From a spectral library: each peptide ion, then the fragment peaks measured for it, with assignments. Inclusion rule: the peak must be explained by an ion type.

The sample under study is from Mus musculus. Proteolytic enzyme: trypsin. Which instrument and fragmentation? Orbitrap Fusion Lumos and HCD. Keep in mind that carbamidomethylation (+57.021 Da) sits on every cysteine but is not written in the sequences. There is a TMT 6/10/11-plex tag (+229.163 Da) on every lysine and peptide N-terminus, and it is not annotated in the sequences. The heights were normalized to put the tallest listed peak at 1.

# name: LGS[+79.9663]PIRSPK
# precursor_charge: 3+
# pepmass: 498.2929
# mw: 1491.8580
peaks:
699.435 <0.09> (y4-17)
679.435 <0.03> (b5-98)
566.351 <0.04> (b4-98)
560.361 <0.14> (y3)
526.825 <0.07> (y8-98^2)
473.329 <0.29> (y2)
469.298 <0.42> (b3-98)
465.635 <1.00> (prec-98^3)
463.803 <0.46> (y6^2)
461.788 <0.03> (b7-98^2)
455.290 <0.03> (y6-17^2)
418.271 <0.08> (b6-98^2)
400.276 <0.07> (b2)
376.276 <0.14> (y1)
358.735 <0.06> (y4^2)
350.220 <0.04> (y4-17^2)
343.255 <0.08> (b1)
315.260 <0.06> (a1)
237.168 <0.04> (y2^2)
230.170 <0.37> (cleaved tag)
112.087 <0.02> (Imm-R-17)
END
Confidence: near certain

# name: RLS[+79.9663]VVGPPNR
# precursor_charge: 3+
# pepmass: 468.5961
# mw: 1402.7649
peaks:
823.535 <0.08> (b6-98)
807.447 <0.10> (y8-98)
738.426 <0.14> (y7)
667.446 <0.06> (b4-98)
639.357 <0.31> (y6)
566.345 <0.07> (b9-98^2)
540.289 <0.81> (y5)
523.262 <0.11> (y5-17)
483.268 <0.27> (y4)
482.329 <0.10> (b2-17)
466.241 <0.15> (y4-17)
461.260 <0.12> (b6^2)
460.798 <0.08> (b7-98^2)
435.937 <1.00> (prec-98^3)
412.271 <0.62> (b6-98^2)
386.272 <0.07> (b1)
386.215 <0.24> (y3)
383.761 <0.06> (b5-98^2)
369.189 <0.07> (y3-17)
334.227 <0.25> (b4-98^2)
333.681 <0.10> (b3^2)
284.692 <0.99> (b3-98^2)
242.137 <0.10> (y4^2)
230.170 <0.55> (cleaved tag)
193.639 <0.40> (b1^2)
175.119 <0.35> (y1)
158.092 <0.06> (y1-17)
155.082 <0.08> (internal-GP)
END
Confidence: near certain

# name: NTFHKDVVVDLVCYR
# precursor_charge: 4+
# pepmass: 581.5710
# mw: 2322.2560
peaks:
1237.628 <0.02> (y10)
1122.597 <0.02> (y9)
1023.529 <0.07> (y8)
924.461 <0.19> (y7)
825.393 <0.24> (y6)
807.957 <0.07> (b10^2 M+1)
807.455 <0.06> (b10^2)
797.948 <0.03> (y11^2)
710.366 <0.21> (y5)
700.409 <0.07> (b8^2)
650.875 <0.10> (b7^2)
610.351 <0.05> (internal-HKD)
601.340 <0.27> (b6^2)
597.282 <0.16> (y4)
592.330 <0.20> (b3)
574.320 <0.02> (b3-18)
564.335 <0.03> (a3)
538.640 <0.03> (b10^3)
498.213 <0.12> (y3)
481.187 <0.06> (y3-17)
473.292 <0.06> (internal-KD)
467.275 <0.04> (b8^3)
445.261 <0.16> (b2)
434.252 <0.13> (b7^3)
417.266 <0.02> (a2)
401.229 <1.00> (b6^3)
365.198 <0.05> (b4^2)
362.887 <0.12> (b5^3)
344.213 <0.04> (b1)
338.183 <0.04> (y2)
328.187 <0.03> (internal-VDL)
321.156 <0.04> (y2-17)
314.171 <0.02> (internal-DVV)
230.170 <0.22> (cleaved tag)
229.118 <0.02> (internal-DL)
201.123 <0.03> (internal-DL-28)
175.119 <0.04> (y1)
158.092 <0.02> (y1-17)
136.076 <0.02> (Imm-Y)
120.081 <0.09> (Imm-F)
110.071 <0.17> (Imm-H)
END
Confidence: near certain

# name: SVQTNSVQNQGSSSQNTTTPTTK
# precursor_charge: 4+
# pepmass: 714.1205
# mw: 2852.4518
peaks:
1187.624 <0.09> (b9)
1073.582 <0.19> (b8)
978.566 <0.07> (y7)
945.523 <0.25> (b7)
927.510 <0.06> (b7-18)
917.525 <0.13> (a7)
877.522 <0.12> (y6)
846.454 <0.44> (b6)
828.443 <0.29> (b6-18)
818.459 <0.09> (a6)
776.472 <0.14> (y5)
759.421 <0.30> (b5)
675.425 <1.00> (y4)
657.415 <0.14> (y4-18)
645.377 <0.20> (b4)
578.371 <0.28> (y3)
544.330 <0.29> (b3)
477.324 <0.30> (y2)
416.271 <0.16> (b2)
376.276 <0.27> (y1)
338.216 <0.18> (y4^2)
317.202 <0.14> (b1)
243.109 <0.07> (internal-QN)
230.170 <0.78> (cleaved tag)
216.098 <0.07> (internal-TN)
END
Confidence: near certain